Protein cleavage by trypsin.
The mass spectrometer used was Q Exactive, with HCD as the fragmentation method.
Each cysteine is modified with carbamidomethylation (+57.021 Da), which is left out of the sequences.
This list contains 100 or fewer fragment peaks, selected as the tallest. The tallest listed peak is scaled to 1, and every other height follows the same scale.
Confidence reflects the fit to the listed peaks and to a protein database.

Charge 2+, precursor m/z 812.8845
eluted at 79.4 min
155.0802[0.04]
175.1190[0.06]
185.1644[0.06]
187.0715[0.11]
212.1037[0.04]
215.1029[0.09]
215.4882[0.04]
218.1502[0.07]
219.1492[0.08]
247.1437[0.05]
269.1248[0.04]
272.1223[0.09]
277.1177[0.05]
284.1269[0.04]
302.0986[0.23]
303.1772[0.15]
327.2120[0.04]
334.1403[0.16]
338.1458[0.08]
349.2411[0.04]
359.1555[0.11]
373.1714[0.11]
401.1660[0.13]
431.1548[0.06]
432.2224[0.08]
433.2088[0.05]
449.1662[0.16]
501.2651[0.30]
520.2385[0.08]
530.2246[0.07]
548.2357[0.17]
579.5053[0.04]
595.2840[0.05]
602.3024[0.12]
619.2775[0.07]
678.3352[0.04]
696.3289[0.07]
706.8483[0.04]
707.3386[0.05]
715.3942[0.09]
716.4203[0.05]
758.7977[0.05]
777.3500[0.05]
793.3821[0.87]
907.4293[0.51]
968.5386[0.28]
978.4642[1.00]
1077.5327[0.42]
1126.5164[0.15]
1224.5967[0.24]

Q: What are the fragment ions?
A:
175.1190 y1
187.0715 GE internal
212.1037 NP internal
215.1029 b2
219.1492 FV-CO internal
247.1437 FV internal
272.1223 b3
277.1177 EF internal
302.0986 N[+0.9840]GE internal
303.1772 y2
334.1403 GEF internal
373.1714 a4
401.1660 b4
432.2224 y3
433.2088 GEFV internal
449.1662 N[+0.9840]GEF internal
520.2385 a5
530.2246 b5-H2O
548.2357 b5
595.2840 y4
696.3289 y5
793.3821 y6
907.4293 y7
978.4642 y8
1077.5327 y9
1224.5967 y10

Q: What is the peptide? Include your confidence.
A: VN[+0.9840]GEFVANPTYEQR (almost certain, 98%)